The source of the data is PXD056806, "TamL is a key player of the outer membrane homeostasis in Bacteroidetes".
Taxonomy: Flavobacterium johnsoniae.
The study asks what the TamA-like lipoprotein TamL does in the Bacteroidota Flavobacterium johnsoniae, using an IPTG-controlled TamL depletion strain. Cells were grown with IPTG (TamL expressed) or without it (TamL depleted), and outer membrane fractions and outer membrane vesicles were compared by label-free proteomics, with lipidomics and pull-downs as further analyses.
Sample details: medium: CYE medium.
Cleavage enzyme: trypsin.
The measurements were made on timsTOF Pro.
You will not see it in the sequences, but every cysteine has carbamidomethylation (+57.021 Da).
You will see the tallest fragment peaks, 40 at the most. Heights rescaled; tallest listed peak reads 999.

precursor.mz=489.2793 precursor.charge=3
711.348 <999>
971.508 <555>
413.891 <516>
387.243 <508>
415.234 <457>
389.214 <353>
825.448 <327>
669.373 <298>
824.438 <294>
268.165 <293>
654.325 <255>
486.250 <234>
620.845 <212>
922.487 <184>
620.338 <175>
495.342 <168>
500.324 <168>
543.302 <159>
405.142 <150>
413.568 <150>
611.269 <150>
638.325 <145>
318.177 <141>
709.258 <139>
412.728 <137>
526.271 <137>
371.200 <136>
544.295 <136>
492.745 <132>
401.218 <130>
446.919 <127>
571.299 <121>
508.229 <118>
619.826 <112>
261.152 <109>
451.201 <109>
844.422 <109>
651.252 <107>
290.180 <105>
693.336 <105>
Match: KVPGLFIGQHAGGGK
Certainty: firm
Modified residues: none; Formula: C67H108N20O17; Monoisotopic mass: 1464.8201 Da; Error: -2.8 ppm; Bonds covered: 11 of 14; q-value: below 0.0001; Observed mass: 1464.816 Da
Fragment matches: 261.152 [y3], 268.165 [internal PGL], 318.177 [y4], 389.214 [y5], 412.728 [y9(2+)], 415.234 [internal PGLF], 486.250 [y10(2+)], 526.271 [y6], 571.299 [y12(2+)], 619.826 [y13(2+)], 654.325 [y7], 669.373 [y14(2+)], 711.348 [y8], 824.438 [y9], 971.508 [y10]